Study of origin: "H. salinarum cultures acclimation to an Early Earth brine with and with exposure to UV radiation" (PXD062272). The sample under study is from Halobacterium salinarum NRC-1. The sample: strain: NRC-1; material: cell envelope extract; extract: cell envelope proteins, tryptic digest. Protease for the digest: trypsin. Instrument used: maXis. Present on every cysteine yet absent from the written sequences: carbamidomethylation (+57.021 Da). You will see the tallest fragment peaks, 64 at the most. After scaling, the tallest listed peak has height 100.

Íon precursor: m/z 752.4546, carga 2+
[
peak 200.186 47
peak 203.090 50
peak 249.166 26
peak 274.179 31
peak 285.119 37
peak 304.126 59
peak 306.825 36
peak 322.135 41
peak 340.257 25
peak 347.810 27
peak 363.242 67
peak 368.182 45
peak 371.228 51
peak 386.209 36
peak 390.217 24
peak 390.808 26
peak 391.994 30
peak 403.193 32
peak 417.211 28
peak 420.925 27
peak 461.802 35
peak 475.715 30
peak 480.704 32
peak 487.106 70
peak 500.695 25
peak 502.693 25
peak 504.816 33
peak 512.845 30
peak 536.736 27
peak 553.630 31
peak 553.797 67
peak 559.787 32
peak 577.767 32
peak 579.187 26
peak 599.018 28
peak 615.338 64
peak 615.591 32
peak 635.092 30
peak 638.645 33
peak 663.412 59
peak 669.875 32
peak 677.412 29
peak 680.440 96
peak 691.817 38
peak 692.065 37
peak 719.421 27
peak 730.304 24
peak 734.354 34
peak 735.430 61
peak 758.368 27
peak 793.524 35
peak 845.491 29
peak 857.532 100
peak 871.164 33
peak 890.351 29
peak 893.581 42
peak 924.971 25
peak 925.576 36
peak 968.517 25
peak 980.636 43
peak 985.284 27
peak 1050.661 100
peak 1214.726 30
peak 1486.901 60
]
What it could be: {"LIYASVLPM[Oxidation]ILVR": "60%"}
Neutral mass: 1502.895 Da
Annotated peaks: 857.532: y7; 793.524: y7-CH4SO; 1050.661: y10-CH4SO